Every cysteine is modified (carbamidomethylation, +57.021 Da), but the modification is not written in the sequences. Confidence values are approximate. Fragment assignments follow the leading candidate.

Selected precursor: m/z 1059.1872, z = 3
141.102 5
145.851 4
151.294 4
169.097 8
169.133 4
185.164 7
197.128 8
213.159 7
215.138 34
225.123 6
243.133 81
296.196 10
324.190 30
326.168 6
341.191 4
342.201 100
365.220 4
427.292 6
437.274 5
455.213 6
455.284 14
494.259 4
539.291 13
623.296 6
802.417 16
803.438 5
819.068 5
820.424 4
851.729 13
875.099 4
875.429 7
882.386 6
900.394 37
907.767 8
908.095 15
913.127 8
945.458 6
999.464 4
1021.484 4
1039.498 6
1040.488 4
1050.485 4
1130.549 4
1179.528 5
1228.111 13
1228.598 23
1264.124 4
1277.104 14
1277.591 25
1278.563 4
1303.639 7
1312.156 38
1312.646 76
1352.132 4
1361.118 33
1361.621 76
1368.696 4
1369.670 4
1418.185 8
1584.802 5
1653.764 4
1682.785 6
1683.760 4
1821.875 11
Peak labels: y3 +HGK at 341.191, y5 +PT at 539.291, y8 +PPS(+79.97) at 900.394, y9 +V at 999.464, y15 at 1682.785, y25(2+) at 1361.118, b2 +EI at 243.133, b3 +V at 342.201, b4 +L at 455.284, b26(2+) at 1418.185, y8-98 at 802.417, y8-18 at 882.386, y15-98 at 1584.802, y23-98(2+) at 1228.111, y25-98(2+) at 1312.156, y25-18(2+) at 1352.132, y26-98(2+) at 1368.696, b2-18 at 225.123, b3-18 at 324.190, b4-18 at 437.274, a2 at 215.138, a4 at 427.292, int(PA-28) at 141.102, int(PA) at 169.097, int(PV-28) at 169.133, int(IV-28) at 185.164, int(PV) at 197.128, int(IV) at 213.159, int(PVE) at 326.168, int(PAPV) at 365.220, int(PVEE) at 455.213, int(PAPVE) at 494.259, y25(2+) isotope at 1361.621
Best match: EIVLPAPVEESVTEPEAEKEVPPS(+79.97)PTHGK (fairly confident)
Chemical formula: C137H220N33O51P; Cleavages seen: 8 of 28; From protein: Uncharacterized protein (AXG93_2381s1380, A0A176VQ56); Position in protein: 2171-2199; Taxon: Marchantia polymorpha

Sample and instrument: Derived from Marchantia polymorpha. Sample conditions: run type: fraction series; material: thallus with rhizoids; pooled conditions: Tak-1, Tak-2, Mpfer-1, Mpmri-1; extract: strong cation exchange fractionation; fraction: SCX fraction 5. Digestion: trypsin. The mass spectrometer used was Q Exactive Plus, with HCD as the fragmentation method.